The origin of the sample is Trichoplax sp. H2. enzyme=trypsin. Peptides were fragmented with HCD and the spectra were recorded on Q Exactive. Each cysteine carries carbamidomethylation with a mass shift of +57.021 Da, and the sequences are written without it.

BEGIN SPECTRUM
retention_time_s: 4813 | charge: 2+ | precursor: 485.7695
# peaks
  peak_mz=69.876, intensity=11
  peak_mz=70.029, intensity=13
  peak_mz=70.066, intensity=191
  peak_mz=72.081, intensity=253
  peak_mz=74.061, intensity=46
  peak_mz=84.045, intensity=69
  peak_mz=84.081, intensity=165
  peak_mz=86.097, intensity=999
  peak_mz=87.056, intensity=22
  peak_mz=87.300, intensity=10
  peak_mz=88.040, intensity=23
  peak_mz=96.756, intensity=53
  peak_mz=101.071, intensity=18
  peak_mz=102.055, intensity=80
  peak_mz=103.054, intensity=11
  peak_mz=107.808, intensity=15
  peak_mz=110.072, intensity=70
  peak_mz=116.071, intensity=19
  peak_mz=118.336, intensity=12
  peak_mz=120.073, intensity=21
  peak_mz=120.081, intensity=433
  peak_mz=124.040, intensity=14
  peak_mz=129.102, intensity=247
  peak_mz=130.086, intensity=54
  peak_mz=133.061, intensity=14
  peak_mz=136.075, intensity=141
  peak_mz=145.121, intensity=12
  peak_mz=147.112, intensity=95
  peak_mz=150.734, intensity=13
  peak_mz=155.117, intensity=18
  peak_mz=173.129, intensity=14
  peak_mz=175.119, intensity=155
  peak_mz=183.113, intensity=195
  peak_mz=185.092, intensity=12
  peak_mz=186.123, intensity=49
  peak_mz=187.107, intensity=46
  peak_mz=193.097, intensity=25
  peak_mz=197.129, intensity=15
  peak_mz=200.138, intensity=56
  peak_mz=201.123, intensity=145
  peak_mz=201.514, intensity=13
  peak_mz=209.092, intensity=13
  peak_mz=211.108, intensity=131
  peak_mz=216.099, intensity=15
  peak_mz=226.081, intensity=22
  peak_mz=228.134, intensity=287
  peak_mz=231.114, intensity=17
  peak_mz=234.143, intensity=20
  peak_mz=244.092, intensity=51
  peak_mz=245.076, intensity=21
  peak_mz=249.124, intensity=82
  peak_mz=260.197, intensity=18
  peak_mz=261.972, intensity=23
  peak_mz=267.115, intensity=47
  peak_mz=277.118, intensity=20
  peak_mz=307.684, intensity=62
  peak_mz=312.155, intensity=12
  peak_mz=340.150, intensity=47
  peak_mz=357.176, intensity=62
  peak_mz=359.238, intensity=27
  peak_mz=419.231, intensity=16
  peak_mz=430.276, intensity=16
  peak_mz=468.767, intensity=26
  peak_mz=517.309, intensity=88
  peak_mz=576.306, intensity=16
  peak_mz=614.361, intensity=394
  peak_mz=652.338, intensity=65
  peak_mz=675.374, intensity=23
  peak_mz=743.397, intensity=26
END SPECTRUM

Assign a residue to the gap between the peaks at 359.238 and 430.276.
Difference 71.038, in line with alanine (A) (residue mass 71.037).

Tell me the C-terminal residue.
Arginine, i.e. R.

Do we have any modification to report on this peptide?
No modifications to list.

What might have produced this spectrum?
LNEPSAALR
Match confidence: 0.99

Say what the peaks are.
| m/z | ion |
|---|---|
| 70.066 | immonium P |
| 84.045 | immonium E-H2O |
| 86.097 | immonium L/I |
| 87.056 | immonium N |
| 102.055 | immonium E |
| 175.119 | y1 |
| 185.092 | internal-PS |
| 200.138 | a2 |
| 211.108 | b2-NH3 |
| 216.099 | internal-NE-CO |
| 226.081 | internal-NE-H2O |
| 228.134 | b2 |
| 244.092 | internal-NE |
| 307.684 | y6 2+ |
| 340.150 | b3-NH3 |
| 357.176 | b3 |
| 359.238 | y3 |
| 430.276 | y4 |
| 517.309 | y5 |
| 614.361 | y6 |
| 743.397 | y7 |

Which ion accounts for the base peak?
Ion: immonium L/I. m/z: 86.097. Corresponds to the immonium ion of leucine or isoleucine.

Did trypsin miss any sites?
No.